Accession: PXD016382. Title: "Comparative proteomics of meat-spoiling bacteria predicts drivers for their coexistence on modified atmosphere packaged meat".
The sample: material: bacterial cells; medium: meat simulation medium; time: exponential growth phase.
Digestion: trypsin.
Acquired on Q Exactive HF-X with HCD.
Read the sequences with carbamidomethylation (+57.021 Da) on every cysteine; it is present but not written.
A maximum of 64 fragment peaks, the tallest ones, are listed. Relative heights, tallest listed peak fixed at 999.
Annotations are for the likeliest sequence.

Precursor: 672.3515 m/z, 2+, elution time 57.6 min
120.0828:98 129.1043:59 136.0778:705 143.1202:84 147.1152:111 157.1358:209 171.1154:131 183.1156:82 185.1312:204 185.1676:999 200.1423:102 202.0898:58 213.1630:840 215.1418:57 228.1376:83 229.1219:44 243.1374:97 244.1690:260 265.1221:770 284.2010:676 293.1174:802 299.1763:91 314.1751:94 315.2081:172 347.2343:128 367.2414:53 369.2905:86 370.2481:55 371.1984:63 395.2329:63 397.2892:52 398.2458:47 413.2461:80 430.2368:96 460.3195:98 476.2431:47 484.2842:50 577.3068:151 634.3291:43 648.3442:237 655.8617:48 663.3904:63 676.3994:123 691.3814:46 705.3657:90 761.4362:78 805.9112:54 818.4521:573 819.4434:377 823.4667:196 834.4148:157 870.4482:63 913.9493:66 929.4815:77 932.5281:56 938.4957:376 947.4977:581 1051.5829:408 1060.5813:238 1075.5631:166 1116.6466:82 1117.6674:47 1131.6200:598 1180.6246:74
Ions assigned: 147.12 [y1], 347.23 [y3], 460.32 [y4], 676.40 [y6], 823.47 [y7], 938.50 [y8], 1051.58 [y9], 1180.62 [y10], 293.12 [b2], 129.10 [y1-H2O], 265.12 [a2], 120.08 [F immonium], 136.08 [Y immonium]
ID: YEIDFTDLSLK, secure
PTMs: none
Matched intensity: 31%
Backbone bonds with an ion: 8 of 10
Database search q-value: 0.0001
Precursor neutral mass: 1342.688 Da
Order taken from the database: T6-D7, S9-L10
Likely co-fragmented peptide: LVALEGLAFDAPK [z=2] - 213.16 [b2], 244.17 [y2], 284.20 [b3], 315.21 [y3], 397.29 [b4], 430.24 [y4], 577.31 [y5], 648.34 [y6], 818.45 [y8], 947.50 [y9], 1060.58 [y10], 1131.62 [y11]